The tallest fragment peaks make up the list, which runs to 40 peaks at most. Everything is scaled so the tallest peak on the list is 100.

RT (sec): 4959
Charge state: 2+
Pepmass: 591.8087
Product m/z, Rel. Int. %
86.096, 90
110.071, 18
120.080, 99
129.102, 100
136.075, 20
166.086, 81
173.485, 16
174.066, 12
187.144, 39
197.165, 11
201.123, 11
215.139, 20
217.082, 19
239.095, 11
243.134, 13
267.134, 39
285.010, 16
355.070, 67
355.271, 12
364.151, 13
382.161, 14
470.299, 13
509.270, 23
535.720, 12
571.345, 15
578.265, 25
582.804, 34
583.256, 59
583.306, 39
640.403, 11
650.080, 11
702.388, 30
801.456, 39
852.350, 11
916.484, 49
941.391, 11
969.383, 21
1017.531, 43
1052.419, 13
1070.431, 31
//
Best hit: KLLDTMVDTF
ID confidence: secure
Modified residues: none
Molecular formula: C53H87N11O17S
Monoisotopic mass: 1181.6002 Da
Precursor mass error: +2.2 ppm
Intensity explained: 54%
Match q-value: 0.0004
Measured neutral mass: 1181.603 Da
Peak annotations:
- imm. L/I, 86.10
- imm. F, 120.08
- y1, 166.09
- int DT, 217.08
- y2, 267.13
- b3, 355.27
- y3-H2O, 364.15
- y3, 382.16
- b4, 470.30
- b9^2, 509.27
- b5, 571.35
- precursor-H2O^2, 582.80
- precursor-H2O^2 isotope, 583.31
- b6, 702.39
- b7, 801.46
- b8, 916.48
- b9, 1017.53

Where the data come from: Species: Homo sapiens. Conditions of this sample: run type: fraction series; strain: SK-N-MC expressing HLA-A*02:01; material: cells; health: Ewing sarcoma; treatment: interferon gamma; dose: 100 IU/mL; time: 24 h; extract: HLA class I peptides (bb7.2 immunoprecipitation); fraction: 7. Protease digestion: not performed. How were the spectra acquired? On Orbitrap Fusion, using HCD.